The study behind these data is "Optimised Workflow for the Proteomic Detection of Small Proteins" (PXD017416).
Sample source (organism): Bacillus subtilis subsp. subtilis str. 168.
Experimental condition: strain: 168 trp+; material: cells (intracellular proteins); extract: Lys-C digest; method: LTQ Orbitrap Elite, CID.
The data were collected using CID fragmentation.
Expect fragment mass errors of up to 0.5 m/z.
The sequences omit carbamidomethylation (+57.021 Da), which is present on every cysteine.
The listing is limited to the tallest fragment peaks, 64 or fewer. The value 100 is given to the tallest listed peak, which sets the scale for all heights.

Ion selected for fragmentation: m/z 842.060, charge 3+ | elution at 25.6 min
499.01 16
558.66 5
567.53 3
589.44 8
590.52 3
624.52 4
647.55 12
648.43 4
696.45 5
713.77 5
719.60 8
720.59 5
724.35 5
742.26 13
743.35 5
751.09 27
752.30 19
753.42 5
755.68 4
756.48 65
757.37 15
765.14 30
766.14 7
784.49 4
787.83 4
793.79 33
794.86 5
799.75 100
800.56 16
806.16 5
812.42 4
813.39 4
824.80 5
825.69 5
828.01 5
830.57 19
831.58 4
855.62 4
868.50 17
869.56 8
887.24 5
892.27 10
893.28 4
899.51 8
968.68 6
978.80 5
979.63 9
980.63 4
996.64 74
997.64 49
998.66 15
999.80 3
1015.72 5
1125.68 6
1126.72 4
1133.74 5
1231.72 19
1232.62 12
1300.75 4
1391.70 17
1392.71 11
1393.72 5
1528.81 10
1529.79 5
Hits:
1. EEVRVEICSECHPFYTGRQK, near certain
Theoretical neutral mass: 2523.1635 Da
Matched intensity: 52%
Bonds covered: 11 of 19
Taxon: Bacillus subtilis
Residues the ladder does not order: E1-E6, S9-E10, T16-R18
Peak assignments: y8++ at 499.01 | y9++ at 567.53 | y5+ at 589.44 | y5+ isotope at 590.52 | y10++ at 647.55 | b11++ at 696.45 | b6+ at 742.26 | b6+ isotope at 743.35 | b18+++ at 751.09 | y12++ at 755.68 | b12++ at 765.14 | b19+++ at 793.79 | b13++ at 813.39 | b7+ at 855.62 | b14++ at 887.24 | y14++ at 892.27 | y7+ at 899.51 | b15++ at 968.68 | y8-NH3+ at 979.63 | y8-NH3+ isotope at 980.63 | y8+ at 996.64 | y8+ isotope at 997.64 | b8+ at 1015.72 | b18++ at 1125.68 | b10+ at 1231.72 | b10+ isotope at 1232.62 | b11+ at 1391.70 | b11+ isotope at 1392.71 | b12+ at 1528.81 | b12+ isotope at 1529.79